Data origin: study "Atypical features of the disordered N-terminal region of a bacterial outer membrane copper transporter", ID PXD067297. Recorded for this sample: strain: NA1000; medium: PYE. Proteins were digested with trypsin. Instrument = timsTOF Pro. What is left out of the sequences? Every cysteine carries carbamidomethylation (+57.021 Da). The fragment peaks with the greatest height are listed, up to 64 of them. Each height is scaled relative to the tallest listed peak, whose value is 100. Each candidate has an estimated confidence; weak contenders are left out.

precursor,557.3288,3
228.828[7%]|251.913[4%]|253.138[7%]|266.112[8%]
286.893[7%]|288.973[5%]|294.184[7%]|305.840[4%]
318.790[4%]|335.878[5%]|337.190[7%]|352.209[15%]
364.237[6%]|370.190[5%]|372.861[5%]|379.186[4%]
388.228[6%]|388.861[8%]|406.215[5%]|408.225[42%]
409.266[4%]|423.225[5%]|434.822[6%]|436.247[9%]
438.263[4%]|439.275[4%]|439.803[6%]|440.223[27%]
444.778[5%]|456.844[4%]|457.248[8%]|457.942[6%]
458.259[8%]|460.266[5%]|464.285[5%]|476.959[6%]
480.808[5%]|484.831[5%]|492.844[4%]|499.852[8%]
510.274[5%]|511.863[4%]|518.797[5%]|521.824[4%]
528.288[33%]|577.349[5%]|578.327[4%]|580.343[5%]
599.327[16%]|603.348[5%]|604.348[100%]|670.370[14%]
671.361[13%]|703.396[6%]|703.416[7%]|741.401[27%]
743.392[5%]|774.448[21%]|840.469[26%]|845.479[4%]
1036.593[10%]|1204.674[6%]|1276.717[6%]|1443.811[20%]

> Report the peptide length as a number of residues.
Number of residues: 18.

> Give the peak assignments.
{"y4": 457.248, "y5": 528.288, "y6": 599.327, "y7": 670.370, "y8": 741.401, "y9": 840.469, "y11": 1036.593, "y11++": 518.797, "y13": 1204.674, "y16": 1443.811, "y4-NH3": 440.223, "internal PAAP": 337.190, "internal PAAPA": 408.225, "internal PAPVV": 464.285}

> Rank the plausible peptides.
LIPAAPAPVVAAAAPNAR [high]

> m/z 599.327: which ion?
Peak m/z 599.327 -> y6: the last 6 residues (AAPNAR), charge 1+.

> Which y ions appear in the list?
y4, y5, y6, y7, y8, y9, y11, y13 and y16.

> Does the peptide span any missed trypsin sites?
There are none.

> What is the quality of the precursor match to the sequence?
Error in ppm: -1.8 (calculated m/z 557.3298).